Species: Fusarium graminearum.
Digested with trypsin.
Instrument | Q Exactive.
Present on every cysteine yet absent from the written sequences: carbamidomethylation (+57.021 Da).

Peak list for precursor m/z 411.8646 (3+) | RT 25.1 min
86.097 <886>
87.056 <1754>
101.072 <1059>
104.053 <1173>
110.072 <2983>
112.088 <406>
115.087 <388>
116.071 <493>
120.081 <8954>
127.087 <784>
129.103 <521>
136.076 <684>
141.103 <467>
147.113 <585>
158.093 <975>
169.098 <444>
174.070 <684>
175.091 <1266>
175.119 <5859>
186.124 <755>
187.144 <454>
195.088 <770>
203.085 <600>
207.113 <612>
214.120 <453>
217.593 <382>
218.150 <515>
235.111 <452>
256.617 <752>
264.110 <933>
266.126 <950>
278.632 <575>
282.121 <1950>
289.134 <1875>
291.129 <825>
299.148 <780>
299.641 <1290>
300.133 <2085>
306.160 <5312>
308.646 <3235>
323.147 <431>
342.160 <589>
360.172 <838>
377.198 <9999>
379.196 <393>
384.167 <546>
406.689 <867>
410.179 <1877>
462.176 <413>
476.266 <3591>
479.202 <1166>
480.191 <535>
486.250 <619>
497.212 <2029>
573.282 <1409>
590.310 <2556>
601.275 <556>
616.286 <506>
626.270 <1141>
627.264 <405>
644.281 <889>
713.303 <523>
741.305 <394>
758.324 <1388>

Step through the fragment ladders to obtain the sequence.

The precursor has m/z 411.8646 and charge 3+, which gives a neutral mass of 1232.572 Da.

y series, read from the C-terminus, beginning at water plus a proton (19.018):
y1 175.119: +156.101 = R
y2 306.160: +131.041 = M
y3 377.198: +71.038 = A
y4 476.266: +99.068 = V
y5 590.310: +114.044 = N
Delta (MH+ - last y): 643.27 = a gap, left open

b ladder, starting at 1.007 for a proton, read from the N-terminus:
b? 282.121: +281.114 = a gap, left open
b? 410.179: +128.058 = Q
b? 497.212: +87.033 = S
b? 644.281: +147.069 = F
b? 758.324: +114.043 = N

Reading, N- to C-terminus: {281.114}QSFNVAMR (unresolved stretches are given as masses).

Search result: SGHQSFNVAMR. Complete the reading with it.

281.114: SGH, 281.112 by calculation
Total: 1232.572 Da calculated, 1232.572 Da from the precursor.

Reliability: almost certain
Peaks accounted for:
- y1 +R, 175.119
- y2 +M, 306.160
- y3 +A, 377.198
- y4 +V, 476.266
- y5 +N, 590.310
- b3 +SGH, 282.121
- b4 +Q, 410.179
- b5 +S, 497.212
- b6 +F, 644.281
- b7 +N, 758.324
- y1-17, 158.093
- y2-17, 289.134
- y3-17, 360.172
- y5-17, 573.282
- b3-18, 264.110
- b5-18, 479.202
- b6-18, 626.270
- a6, 616.286
- int(AM-28), 175.091
- int(NV-28), 186.124
- int(GH), 195.088
- int(AM), 203.085
- int(SF-28), 207.113
- int(NV), 214.120
- int(SF), 235.111
- int(HQ), 266.126
- int(GHQ), 323.147
- immonium N, 87.056
- immonium Q, 101.072
- immonium M, 104.053
- immonium H, 110.072
- immonium R-17, 112.088
- immonium F, 120.081